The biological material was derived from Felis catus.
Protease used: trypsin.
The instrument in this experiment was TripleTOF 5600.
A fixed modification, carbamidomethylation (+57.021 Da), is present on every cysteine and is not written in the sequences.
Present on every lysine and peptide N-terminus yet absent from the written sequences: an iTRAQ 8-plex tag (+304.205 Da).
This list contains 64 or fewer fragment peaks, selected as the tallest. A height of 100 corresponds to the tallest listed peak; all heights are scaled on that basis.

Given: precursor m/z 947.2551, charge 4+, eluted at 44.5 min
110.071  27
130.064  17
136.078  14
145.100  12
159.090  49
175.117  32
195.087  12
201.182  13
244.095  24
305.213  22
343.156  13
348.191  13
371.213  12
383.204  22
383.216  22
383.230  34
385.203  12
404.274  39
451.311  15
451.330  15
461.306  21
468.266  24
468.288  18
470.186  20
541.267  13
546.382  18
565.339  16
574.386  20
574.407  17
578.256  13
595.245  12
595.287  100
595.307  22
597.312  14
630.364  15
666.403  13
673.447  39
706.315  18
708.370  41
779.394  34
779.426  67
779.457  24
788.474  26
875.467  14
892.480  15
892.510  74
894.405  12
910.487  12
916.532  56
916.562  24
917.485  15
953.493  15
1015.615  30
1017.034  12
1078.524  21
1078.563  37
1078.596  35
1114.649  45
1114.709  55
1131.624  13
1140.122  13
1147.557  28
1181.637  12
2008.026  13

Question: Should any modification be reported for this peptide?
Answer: No, there is none to report.

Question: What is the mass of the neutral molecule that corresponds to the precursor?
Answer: 3784.991 Da, from (m/z − 1.00728) × 4.

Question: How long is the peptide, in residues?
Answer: Its length is 32 residues.

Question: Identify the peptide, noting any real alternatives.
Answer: VGIVDQVVPEDQVHSTALSVMAQWLAIPDHAR - 99%

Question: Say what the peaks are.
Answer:
m/z 110.071: imm(H)
m/z 159.090: imm(W)
m/z 175.117: y1
m/z 343.156: internal-VDQ
m/z 383.216: y3
m/z 385.203: internal-GIVD
m/z 404.274: b1
m/z 461.306: b2
m/z 470.186: internal-PEDQ
m/z 546.382: a3
m/z 574.386: b3
m/z 578.256: y5-NH3
m/z 595.287: y5
m/z 595.307: y10-NH3++
m/z 673.447: b4
m/z 708.370: y6
m/z 779.426: y7
m/z 788.474: b5
m/z 875.467: y8-NH3
m/z 892.510: y8
m/z 910.487: b14++
m/z 916.532: b6
m/z 1015.615: b7
m/z 1078.563: y9
m/z 1114.649: b8
m/z 1140.122: b19++
m/z 2008.026: b16

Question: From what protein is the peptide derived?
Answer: Enoyl-CoA delta isomerase 1 (ECI1, A0ABI7WFY7), residues 350 to 381.

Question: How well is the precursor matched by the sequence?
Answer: Using the theoretical m/z of 947.2542, one obtains an error of +0.9 ppm.

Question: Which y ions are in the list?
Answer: y1, y3, y5, y6, y7, y8 and y9.